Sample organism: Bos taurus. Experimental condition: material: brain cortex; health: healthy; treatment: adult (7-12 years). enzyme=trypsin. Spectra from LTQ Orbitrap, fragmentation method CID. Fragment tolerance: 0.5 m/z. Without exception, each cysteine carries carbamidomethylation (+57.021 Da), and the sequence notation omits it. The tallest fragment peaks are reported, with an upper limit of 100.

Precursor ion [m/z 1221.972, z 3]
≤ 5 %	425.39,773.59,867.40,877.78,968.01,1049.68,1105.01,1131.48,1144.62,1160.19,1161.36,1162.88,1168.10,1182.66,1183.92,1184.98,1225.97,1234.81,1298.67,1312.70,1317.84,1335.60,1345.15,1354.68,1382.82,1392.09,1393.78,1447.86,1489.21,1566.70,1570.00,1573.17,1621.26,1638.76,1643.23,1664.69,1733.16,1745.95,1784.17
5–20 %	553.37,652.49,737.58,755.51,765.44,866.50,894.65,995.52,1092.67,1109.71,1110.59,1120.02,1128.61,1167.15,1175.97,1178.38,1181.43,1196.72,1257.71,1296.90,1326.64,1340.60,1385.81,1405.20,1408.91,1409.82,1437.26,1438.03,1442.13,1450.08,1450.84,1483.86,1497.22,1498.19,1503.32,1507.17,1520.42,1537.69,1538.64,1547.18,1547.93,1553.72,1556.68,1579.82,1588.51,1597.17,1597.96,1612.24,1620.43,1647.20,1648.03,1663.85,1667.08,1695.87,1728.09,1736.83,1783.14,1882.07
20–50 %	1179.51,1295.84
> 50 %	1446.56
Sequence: LSGLTSTLPDTVLSHLFSQEELVSNTELVQSYR
P(correct): 99%
Molecular formula: C161H259N41O56 | Bond coverage: 17 of 32 | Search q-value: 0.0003 | Precursor neutral mass: 3662.894 Da | Order taken from the database: L1-T5, T7-L8, P9-D10, T11-L13, S14-F17, S18-Q19, S31-R33
Peak assignments:
ion	m/z
y3	425.39
y4	553.37
y5	652.49
y6	765.44
y7	894.65
y8	995.52
y9	1109.71
y10	1196.72
y11	1295.84
y12	1408.91
y14	1667.08
y16	1882.07
y20^2	1183.92
y23^2	1340.60
y25^2	1446.56
y27^2	1553.72
y28^2	1597.17
b8	773.59
b17	1783.14
b23^2	1234.81
b28^2	1507.17
b29^2	1556.68
b30^2	1620.43
y25-18^2	1437.26
b8-18	755.51
b32-18^2 or b32-17^2	1736.83
y9+i	1110.59
y11+i	1296.90
y12+i	1409.82
b17+i	1784.17